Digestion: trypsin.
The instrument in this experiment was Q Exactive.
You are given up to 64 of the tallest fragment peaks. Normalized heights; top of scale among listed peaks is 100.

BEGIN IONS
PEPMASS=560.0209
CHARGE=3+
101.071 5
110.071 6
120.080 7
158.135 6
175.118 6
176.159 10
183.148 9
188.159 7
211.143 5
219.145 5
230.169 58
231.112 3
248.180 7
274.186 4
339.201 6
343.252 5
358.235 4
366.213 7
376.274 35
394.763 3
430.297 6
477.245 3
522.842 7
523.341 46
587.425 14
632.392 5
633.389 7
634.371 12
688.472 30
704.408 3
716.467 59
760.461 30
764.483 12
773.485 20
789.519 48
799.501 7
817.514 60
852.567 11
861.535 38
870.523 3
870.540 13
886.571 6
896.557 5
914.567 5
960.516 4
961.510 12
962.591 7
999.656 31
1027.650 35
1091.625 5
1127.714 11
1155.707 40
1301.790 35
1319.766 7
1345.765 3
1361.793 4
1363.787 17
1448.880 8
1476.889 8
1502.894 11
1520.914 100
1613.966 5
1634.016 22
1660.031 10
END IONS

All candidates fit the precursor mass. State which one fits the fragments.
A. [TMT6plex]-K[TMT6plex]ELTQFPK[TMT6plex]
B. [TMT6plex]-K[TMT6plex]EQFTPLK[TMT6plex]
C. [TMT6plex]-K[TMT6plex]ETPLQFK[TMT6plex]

C, sequence [TMT6plex]-K[TMT6plex]ETPLQFK[TMT6plex]. Per candidate, the matched b and y ions number 5 for A, 5 for B and 12 for C.

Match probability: 0.99
Fragment ions:
m/z 376.274: y1
m/z 523.341: y2
m/z 764.483: y4
m/z 861.535: y5
m/z 962.591: y6
m/z 1091.625: y7
m/z 587.425: b1
m/z 716.467: b2
m/z 817.514: b3
m/z 914.567: b4
m/z 1027.650: b5
m/z 1155.707: b6
m/z 633.389: y3-H2O
m/z 634.371: y3-NH3
m/z 799.501: b3-H2O
m/z 896.557: b4-H2O
m/z 688.472: a2
m/z 789.519: a3
m/z 886.571: a4
m/z 999.656: a5
m/z 1127.714: a6
m/z 183.148: int(PL-CO)
m/z 211.143: int(PL)
m/z 339.201: int(PLQ)
m/z 101.071: immonium Q
m/z 120.080: immonium F
m/z 230.169: tag ion